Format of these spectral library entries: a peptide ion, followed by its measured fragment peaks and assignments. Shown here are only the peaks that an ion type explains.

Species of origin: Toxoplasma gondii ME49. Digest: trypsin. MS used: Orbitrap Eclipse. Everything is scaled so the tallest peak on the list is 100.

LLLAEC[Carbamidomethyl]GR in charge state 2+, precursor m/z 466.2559
705.33;100.0 "y(6)"
86.10;93.7 "imm(L/I)"
592.25;60.4 "y(5)"
199.18;58.1 "a(2)"
227.18;28.5 "b(2)"
521.21;20.0 "y(4)"
818.42;16.8 "y(7)"
392.17;13.7 "y(3)"
175.12;8.0 "y(1)"
375.15;5.9 "y(3)-NH3"
157.13;5.4 "int(LA-CO)"
688.30;4.1 "y(6)-NH3"
185.13;3.6 "int(LA)"
158.09;3.2 "y(1)-NH3"
503.20;3.0 "y(4)-H2O"
232.14;2.5 "y(2)"
133.04;2.3 "imm(C(cam))"
84.04;2.0 "imm(E-H2O)"
102.05;1.7 "imm(E)"
575.23;1.6 "y(5)-NH3"
112.09;1.5 "imm(R-NH3)"
474.20;1.5 "int(LAEC[Carbamidomethyl])"
298.22;1.5 "int(LLA)"
218.06;1.4 "int(C[Carbamidomethyl]G)"
Estimated confidence: 0.99

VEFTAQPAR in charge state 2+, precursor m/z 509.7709
790.41;100.0 "y(7)"
201.12;89.4 "a(2)"
229.12;42.6 "b(2)"
643.35;28.9 "y(6)"
542.31;27.1 "y(5)"
343.21;18.3 "y(3)"
919.46;16.2 "y(8)"
120.08;13.0 "imm(F)"
471.27;9.3 "y(4)"
175.12;7.7 "y(1)"
102.05;6.8 "imm(E)"
326.18;5.5 "y(3)-NH3"
386.71;4.5 "y(7)-H2O 2+"
Estimated confidence: 0.99

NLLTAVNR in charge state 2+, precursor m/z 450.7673
673.40;100.0 "y(6)"
200.14;92.2 "a(2)"
560.31;77.8 "y(5)"
86.10;48.1 "imm(L/I)"
228.13;22.6 "b(2)"
459.27;19.8 "y(4)"
175.12;14.4 "y(1)"
341.22;11.0 "b(3)"
655.39;9.1 "y(6)-H2O"
388.23;8.4 "y(3)"
272.14;6.5 "y(2)-NH3"
87.06;5.1 "a(1)"
385.24;4.4 "y(7)-NH3 2+"
656.37;4.3 "y(6)-NH3"
158.09;3.9 "y(1)-NH3"
289.16;3.8 "y(2)"
215.14;3.8 "int(LT)"
371.20;3.6 "y(3)-NH3"
543.29;3.2 "y(5)-NH3"
197.13;2.9 "int(LT-H2O)"
328.20;2.9 "y(6)-H2O 2+"
171.11;2.8 "int(AV)"
323.21;2.7 "b(3)-H2O"
112.09;2.6 "imm(R-NH3)"
143.12;2.6 "int(AV-CO)"
Estimated confidence: 0.99

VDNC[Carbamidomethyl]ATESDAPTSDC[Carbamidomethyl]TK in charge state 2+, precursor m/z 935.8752
808.35;100.0 "y(7)"
1081.45;60.6 "y(10)"
879.39;59.5 "y(8)"
1311.54;51.6 "y(12)"
1210.49;29.8 "y(11)"
1382.58;26.4 "y(13)"
994.41;23.8 "y(9)"
610.25;20.3 "y(5)"
408.19;19.2 "y(3)"
790.33;14.7 "y(7)-H2O"
523.22;14.1 "y(4)"
275.08;11.5 "int(NC[Carbamidomethyl])"
329.15;11.4 "b(3)"
1192.48;8.7 "y(11)-H2O"
489.18;8.2 "b(4)"
390.11;8.1 "int(DNC[Carbamidomethyl])"
401.17;7.5 "int(PTSD)"
215.10;7.2 "b(2)"
711.30;6.7 "y(6)"
461.14;6.3 "int(DNC[Carbamidomethyl]A)"
133.04;6.2 "imm(C(cam))"
1293.51;5.9 "y(12)-H2O"
346.12;5.5 "int(NC[Carbamidomethyl]A)"
1364.56;5.4 "y(13)-H2O"
644.23;5.4 "b(6)-NH3"
1063.43;5.3 "y(10)-H2O"
861.38;4.2 "y(8)-H2O"
187.11;3.9 "a(2)"
232.07;3.9 "int(C[Carbamidomethyl]A)"
311.14;3.9 "b(3)-H2O"
447.17;3.8 "int(NC[Carbamidomethyl]AT)"
286.14;3.7 "int(PTS)"
129.10;3.4 "y(1)-H2O"
230.08;3.2 "int(DN)"
248.16;3.1 "y(2)"
Estimated confidence: 0.99